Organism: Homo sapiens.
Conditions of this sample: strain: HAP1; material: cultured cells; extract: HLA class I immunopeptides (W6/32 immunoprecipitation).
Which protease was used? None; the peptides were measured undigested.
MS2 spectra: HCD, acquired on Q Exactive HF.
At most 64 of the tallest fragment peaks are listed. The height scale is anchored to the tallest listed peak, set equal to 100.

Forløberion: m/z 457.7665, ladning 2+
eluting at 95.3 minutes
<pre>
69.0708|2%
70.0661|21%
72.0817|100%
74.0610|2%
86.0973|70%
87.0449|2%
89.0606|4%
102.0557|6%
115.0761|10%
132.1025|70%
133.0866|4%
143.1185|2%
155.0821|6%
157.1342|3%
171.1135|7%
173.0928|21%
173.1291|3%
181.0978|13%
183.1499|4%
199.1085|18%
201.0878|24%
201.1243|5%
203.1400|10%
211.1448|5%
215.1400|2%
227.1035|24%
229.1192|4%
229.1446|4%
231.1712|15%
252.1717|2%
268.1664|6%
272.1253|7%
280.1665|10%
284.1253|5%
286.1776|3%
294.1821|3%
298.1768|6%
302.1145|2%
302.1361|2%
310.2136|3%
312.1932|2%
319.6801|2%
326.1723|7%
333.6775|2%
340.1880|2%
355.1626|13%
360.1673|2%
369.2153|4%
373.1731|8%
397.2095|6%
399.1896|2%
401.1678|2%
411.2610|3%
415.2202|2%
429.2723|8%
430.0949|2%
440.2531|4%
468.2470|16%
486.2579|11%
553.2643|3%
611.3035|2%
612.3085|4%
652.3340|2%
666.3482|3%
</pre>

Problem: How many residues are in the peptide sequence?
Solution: It has 9 residues.

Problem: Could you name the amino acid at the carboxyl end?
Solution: Leucine or isoleucine (L/I)

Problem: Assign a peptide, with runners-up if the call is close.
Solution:
  AEATLPTVI | secure, 99%

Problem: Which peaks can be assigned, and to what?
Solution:
mz,ion
132.1025,y1
231.1712,y2
429.2723,y4
201.0878,b2
272.1253,b3
373.1731,b4
486.2579,b5
411.2610,y4-H2O
355.1626,b4-H2O
468.2470,b5-H2O
666.3482,b7-H2O
173.0928,a2
171.1135,int(PT-CO)
173.1291,int(TV-CO)
181.0978,int(PT-H2O)
183.1499,int(LP-CO)
199.1085,int(PT)
201.1243,int(TV)
211.1448,int(LP)
215.1400,int(TL)
268.1664,int(ATL-H2O)
280.1665,int(PTV-H2O)
284.1253,int(EAT-H2O)
286.1776,int(ATL)
294.1821,int(TLP-H2O)
298.1768,int(PTV)
302.1361,int(EAT)
312.1932,int(TLP)
415.2202,int(EATL)
70.0661,immonium P
72.0817,immonium V
74.0610,immonium T
86.0973,immonium L/I
102.0557,immonium E

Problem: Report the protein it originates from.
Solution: GPI ethanolamine phosphate transferase 3, catalytic subunit (PIGO, Q8TEQ8), residues 417 to 425.

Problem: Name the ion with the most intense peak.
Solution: Peak at m/z 72.0817, assigned immonium V: the immonium ion of valine.

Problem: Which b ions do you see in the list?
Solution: b2, b3, b4 and b5.

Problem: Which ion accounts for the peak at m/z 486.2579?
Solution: m/z 486.2579: b5, the first 5 residues (AEATL), charge 1+.